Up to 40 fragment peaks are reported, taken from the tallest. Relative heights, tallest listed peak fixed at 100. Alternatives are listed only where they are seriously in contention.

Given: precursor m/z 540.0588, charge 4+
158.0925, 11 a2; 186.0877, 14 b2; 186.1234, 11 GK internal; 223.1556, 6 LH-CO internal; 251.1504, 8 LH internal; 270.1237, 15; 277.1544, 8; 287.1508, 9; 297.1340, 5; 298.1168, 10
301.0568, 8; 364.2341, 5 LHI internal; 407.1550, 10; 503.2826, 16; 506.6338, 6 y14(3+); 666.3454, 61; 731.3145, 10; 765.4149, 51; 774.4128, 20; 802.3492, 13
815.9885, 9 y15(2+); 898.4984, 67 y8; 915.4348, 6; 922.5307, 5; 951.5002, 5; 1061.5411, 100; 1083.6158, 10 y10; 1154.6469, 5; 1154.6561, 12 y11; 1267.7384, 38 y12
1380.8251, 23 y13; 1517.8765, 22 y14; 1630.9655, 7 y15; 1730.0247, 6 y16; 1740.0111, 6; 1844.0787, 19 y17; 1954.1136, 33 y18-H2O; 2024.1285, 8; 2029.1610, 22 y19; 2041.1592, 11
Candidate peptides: {"(cam)-AGQNVLHILAGKPNQAEIVK": 0.45, "AGQNVLH(cam)ILAGKPNQAEIVK": 0.10}
Too few site-determining ions to place the modification firmly.
Neutral mass: 2156.206 Da

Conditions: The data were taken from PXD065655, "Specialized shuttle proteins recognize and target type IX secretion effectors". The biological source of the sample is Flavobacterium johnsoniae. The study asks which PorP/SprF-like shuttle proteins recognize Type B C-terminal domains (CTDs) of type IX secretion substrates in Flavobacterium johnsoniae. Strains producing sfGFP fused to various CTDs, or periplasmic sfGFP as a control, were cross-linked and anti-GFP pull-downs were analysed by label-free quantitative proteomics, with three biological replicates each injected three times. The protein sample was treated with trypsin for digestion. Spectra were acquired on Q Exactive Plus. Note that fragments of known charge are reported as if singly charged.